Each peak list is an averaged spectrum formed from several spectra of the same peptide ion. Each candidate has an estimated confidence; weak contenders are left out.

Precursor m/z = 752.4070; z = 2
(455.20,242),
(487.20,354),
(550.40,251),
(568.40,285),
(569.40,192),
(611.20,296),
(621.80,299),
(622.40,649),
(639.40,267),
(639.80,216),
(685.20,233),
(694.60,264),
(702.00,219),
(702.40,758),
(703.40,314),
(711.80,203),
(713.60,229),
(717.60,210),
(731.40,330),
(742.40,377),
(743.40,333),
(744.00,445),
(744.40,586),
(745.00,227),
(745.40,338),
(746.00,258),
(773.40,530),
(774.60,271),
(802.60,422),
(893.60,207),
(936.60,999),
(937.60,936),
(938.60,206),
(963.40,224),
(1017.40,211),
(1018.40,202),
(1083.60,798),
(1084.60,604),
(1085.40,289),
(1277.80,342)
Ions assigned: 487.20 -> y4+; 702.40 -> y6+ +SQ; 773.40 -> y7+ +A; 936.60 -> y8+ +Y; 1083.60 -> y9+ +F; 611.20 -> y10++ +H; 1277.80 -> y11+ +G; 639.40 -> y11++; 568.40 -> b5+; 731.40 -> b6+ +Y; 802.60 -> b7+ +A; 1017.40 -> b9+ +SQ; 550.40 -> b5-H2O+; 703.40 -> y6+ M+1; 774.60 -> y7+ M+1; 1084.60 -> y9+ M+1
Candidate sequences:
- IIGHFYASQLAQR	secure, 99%
PTMs: none
Elemental formula: C69H106N20O18
Theoretical neutral mass: 1502.7994 Da
Share of listed intensity explained: 48%
Order taken from the database: S8-Q9, L10-R13

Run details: Material from Danio rerio was analysed. Fragmentation was carried out by CID. Fragment m/z values are accurate only to about 0.5.